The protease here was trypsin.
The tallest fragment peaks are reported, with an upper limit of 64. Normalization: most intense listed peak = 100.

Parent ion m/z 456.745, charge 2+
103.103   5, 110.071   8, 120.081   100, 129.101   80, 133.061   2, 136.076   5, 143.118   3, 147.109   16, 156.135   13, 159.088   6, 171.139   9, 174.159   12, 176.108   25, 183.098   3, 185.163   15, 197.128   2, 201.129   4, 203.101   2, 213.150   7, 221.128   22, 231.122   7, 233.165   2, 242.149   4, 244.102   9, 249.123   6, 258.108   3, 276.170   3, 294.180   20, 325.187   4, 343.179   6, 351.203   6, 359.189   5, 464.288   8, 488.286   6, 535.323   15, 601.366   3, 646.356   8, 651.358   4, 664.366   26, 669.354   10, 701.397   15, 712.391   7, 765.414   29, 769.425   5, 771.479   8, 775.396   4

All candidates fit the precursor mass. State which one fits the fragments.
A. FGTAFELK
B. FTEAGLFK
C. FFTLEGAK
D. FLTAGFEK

Answer B: FTEAGLFK.

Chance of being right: 99%
Assigned peaks:
  120.081 immonium F
  129.101 y1-H2O
  765.414 y7
  664.366 y6
  221.128 a2
  294.180 y2
  535.323 y5
  464.288 y4
  646.356 y6-H2O
  249.123 b2
  242.149 int. AGL
  258.108 int. EAG
  276.170 y2-H2O